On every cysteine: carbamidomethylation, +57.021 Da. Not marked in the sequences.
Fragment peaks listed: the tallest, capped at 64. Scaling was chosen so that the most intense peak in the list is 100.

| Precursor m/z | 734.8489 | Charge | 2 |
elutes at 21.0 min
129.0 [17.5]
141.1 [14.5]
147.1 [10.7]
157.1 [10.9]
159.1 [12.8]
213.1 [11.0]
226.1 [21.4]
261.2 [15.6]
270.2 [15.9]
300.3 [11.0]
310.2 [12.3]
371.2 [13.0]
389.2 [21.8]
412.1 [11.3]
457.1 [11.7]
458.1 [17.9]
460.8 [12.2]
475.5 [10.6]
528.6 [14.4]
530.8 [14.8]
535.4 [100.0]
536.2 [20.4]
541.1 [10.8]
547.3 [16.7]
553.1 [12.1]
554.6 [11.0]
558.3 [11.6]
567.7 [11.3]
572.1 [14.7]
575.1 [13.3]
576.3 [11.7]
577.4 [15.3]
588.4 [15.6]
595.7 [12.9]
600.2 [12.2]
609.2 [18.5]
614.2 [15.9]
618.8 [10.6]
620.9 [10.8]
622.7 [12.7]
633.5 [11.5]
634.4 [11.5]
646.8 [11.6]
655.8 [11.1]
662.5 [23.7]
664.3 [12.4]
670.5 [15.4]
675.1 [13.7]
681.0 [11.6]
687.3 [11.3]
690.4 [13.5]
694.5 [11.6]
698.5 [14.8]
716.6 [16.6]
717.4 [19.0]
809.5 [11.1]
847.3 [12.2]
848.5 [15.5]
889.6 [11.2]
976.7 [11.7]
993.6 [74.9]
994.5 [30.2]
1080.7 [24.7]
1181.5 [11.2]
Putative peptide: ASETSPSFSKADNK
Estimated confidence: near certain
Elemental formula: C61H97N17O25
Precursor error: -0.6 ppm
Share of listed intensity explained: 26%
Bond coverage: 7 of 13
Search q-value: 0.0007
Taxon: Mus musculus
Stretches of unproven order: A1-S2, E3-T4, P6-S7, S9-D12
Identified fragments:
147.1	y1+
261.2	y2+
662.5	y6+
809.5	y7+
993.6	y9+
1080.7	y10+
159.1	b2+
389.2	b4+
141.1	b2-H2O+
270.2	b3-H2O+
371.2	b4-H2O+
994.5	y9+ M+1

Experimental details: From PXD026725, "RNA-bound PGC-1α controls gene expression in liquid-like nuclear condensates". The sample analysed here came from Mus musculus. The protease here was trypsin. The fragment scans are low resolution (about ±0.5 m/z).